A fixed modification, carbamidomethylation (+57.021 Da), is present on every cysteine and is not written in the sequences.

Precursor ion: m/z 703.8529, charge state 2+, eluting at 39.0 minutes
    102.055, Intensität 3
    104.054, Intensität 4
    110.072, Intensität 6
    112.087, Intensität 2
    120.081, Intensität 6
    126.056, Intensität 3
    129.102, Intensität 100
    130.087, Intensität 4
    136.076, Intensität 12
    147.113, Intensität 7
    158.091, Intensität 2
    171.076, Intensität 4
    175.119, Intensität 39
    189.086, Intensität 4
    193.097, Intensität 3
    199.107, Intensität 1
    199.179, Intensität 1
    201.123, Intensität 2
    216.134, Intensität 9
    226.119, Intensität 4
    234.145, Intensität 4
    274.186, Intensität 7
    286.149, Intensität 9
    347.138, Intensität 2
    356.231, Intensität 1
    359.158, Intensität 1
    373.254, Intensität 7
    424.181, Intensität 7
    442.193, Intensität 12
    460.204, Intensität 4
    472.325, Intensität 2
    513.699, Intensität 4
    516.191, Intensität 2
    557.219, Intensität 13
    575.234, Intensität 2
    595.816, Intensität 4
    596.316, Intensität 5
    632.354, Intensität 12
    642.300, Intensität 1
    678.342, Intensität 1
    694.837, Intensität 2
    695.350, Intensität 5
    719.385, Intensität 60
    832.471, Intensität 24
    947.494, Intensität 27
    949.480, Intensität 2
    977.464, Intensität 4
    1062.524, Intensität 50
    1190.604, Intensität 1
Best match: ESKDDISCVVVR
Est. probability: 0.99
Alternatives: n/a
Monoisotopic mass: 1405.6871 Da; Backbone bonds with an ion: 10 of 11; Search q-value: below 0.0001; Order taken from the database: E1-S2
What each peak is: a1 102.055 | immonium R-NH3 112.087 | y1-NH3 158.091 | y1 175.119 | a2 189.086 | internal-IS 201.123 | internal-SK 216.134 | y2 274.186 | internal-SCV 347.138 | y3-NH3 356.231 | internal-KDD 359.158 | y3 373.254 | b4-H2O 442.193 | b4 460.204 | y4 472.325 | b5-H2O 557.219 | b5 575.234 | y10++ 595.816 | y10++ M+1 596.316 | y5 632.354 | precursor-H2O++ 694.837 | precursor-NH3++ 695.350 | y6 719.385 | y7 832.471 | y8 947.494 | y9 1062.524 | y10 1190.604

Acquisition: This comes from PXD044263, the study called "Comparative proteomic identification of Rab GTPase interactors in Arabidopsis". Organism(s): Arabidopsis thaliana. Conditions of this sample: strain: Col-0; material: roots; treatment: naphthyl acetic acid; dose: 5 µM; time: 3 days after treatment (17 days growth); medium: 0.3x Murashige and Skoog, 1% sucrose, liquid; extract: anti-GFP co-immunoprecipitation of crosslinked microsomes. The enzyme used for digestion was trypsin. The peptides were measured on Q Exactive.